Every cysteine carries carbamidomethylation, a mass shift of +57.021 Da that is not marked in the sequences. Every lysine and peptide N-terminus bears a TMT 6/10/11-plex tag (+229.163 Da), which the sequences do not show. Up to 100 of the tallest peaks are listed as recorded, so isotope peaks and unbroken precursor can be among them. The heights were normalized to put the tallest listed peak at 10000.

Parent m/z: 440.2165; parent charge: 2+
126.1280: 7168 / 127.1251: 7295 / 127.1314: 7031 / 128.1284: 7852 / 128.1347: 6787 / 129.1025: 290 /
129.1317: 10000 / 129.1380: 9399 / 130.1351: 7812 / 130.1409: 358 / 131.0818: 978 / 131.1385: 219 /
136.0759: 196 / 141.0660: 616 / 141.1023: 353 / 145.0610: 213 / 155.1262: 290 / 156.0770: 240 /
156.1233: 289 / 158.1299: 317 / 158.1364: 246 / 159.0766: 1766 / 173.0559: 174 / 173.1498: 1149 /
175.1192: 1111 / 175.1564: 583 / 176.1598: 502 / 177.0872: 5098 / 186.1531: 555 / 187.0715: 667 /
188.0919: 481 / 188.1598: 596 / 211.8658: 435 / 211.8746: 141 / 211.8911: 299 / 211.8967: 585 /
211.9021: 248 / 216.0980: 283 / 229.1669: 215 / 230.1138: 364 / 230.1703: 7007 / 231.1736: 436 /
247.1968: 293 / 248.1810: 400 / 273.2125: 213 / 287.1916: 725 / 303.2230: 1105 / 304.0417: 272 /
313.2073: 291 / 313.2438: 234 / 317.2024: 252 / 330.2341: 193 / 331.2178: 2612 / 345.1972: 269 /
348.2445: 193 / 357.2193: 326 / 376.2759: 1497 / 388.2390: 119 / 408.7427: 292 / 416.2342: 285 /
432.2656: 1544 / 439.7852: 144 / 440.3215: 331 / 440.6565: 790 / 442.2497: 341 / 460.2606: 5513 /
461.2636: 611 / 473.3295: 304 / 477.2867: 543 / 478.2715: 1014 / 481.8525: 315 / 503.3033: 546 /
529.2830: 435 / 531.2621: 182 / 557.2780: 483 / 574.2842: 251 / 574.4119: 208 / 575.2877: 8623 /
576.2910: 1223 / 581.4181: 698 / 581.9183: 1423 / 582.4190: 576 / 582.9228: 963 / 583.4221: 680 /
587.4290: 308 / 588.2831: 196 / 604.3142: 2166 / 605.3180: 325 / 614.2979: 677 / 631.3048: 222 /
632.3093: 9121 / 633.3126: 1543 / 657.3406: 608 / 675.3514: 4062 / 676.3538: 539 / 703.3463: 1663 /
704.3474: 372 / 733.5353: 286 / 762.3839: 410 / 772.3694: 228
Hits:
1. TEN[+0.9840]GASA - almost certain, 99%
Mods: deamidation on N3 | Chemical formula: C32[13C]4H59N8[15N]O16 | Error: +0.0 ppm | Matched intensity: 81% | Bond coverage: 5 of 6 | Protein match: Parathymosin (Ptms, Q9D0J8) | Taxon: Mus musculus | Residues whose order the peaks leave open: S6-A7
Peak assignments:
- reporter ion, 126.1280
- reporter ion, 127.1251
- reporter ion, 127.1314
- reporter ion, 128.1284
- reporter ion, 128.1347
- reporter ion, 129.1317
- reporter ion, 129.1380
- reporter ion, 130.1351
- reporter ion, 130.1409
- reporter ion, 131.1385
- internal-N[+0.9840]G-CO, 145.0610
- y2-H2O, 159.0766
- internal-N[+0.9840]G, 173.0559
- y2, 177.0872
- internal-GAS, 216.0980
- y3-H2O, 230.1138
- intact tag, 230.1703
- intact tag+i, 231.1736
- a1, 303.2230
- b1, 331.2178
- a2, 432.2656
- b2-H2O, 442.2497
- b2, 460.2606
- b2+i, 461.2636
- b3-H2O, 557.2780
- b3, 575.2877
- b3+i, 576.2910
- a4, 604.3142
- a4+i, 605.3180
- b4-H2O, 614.2979
- b4, 632.3093
- b4+i, 633.3126
- a5, 675.3514
- a5+i, 676.3538
- b5, 703.3463
- b5+i, 704.3474
- b6-H2O, 772.3694

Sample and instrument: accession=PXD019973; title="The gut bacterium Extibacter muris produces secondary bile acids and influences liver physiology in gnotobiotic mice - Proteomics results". The sample was prepared from Mus musculus. Sample details: material: liver. Cleavage enzyme: trypsin. The instrument in this experiment was Q Exactive HF.